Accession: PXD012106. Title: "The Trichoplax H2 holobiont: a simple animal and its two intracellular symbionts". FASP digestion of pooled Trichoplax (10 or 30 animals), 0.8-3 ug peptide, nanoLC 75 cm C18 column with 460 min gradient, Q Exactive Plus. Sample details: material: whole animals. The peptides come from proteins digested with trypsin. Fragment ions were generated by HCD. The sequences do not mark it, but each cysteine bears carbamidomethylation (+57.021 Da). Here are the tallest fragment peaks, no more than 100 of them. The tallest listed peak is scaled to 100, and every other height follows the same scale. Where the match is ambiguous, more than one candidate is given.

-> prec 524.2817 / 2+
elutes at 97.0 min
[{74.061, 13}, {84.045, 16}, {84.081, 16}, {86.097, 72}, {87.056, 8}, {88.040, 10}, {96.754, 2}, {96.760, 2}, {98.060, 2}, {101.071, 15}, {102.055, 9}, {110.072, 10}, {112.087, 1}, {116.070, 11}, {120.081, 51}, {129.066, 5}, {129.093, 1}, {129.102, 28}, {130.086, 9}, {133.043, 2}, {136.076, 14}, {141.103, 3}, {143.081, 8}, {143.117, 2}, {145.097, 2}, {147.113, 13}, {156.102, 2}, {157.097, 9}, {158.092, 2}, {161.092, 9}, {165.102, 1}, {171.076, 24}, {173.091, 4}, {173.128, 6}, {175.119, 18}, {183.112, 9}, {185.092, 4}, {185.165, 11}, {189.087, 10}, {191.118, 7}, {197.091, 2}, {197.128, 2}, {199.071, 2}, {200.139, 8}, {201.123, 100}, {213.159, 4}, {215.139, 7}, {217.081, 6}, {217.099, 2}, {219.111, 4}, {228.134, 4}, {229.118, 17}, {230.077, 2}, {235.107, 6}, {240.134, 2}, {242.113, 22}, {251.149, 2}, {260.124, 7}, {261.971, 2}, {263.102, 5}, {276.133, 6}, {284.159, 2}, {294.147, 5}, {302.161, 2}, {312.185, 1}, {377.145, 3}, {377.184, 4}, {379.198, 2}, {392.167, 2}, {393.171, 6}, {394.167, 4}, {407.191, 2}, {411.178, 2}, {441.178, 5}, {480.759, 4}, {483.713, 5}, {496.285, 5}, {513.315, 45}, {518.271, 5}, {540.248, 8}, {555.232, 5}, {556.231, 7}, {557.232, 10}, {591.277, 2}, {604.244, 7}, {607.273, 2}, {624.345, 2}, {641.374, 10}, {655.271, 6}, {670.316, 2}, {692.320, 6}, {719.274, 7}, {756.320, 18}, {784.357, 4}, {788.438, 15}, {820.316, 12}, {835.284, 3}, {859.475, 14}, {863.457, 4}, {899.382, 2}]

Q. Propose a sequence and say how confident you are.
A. STAFQPQIR
Certainty: near certain
Next best: none

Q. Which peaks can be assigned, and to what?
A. imm. L/I 86.097 | imm. F 120.081 | y4 513.315 | b2-H2O 171.076 | b3-H2O 242.113 | y1 175.119 | imm. Q-NH3 84.045 | imm. Q 101.071 | y6 788.438 | y7 859.475 | imm. T 74.061 | b2 189.087 | y5 641.374 | a2 161.092 | b3 260.124 | y4-NH3 496.285 | y8(2+) 480.759 | y1-NH3 158.092 | a4 379.198 | b4 407.191 | y5-NH3 624.345 | imm. R-NH3 112.087

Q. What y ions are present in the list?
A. y1, y4, y5, y6, y7 and y8.

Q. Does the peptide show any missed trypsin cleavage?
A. No missed sites.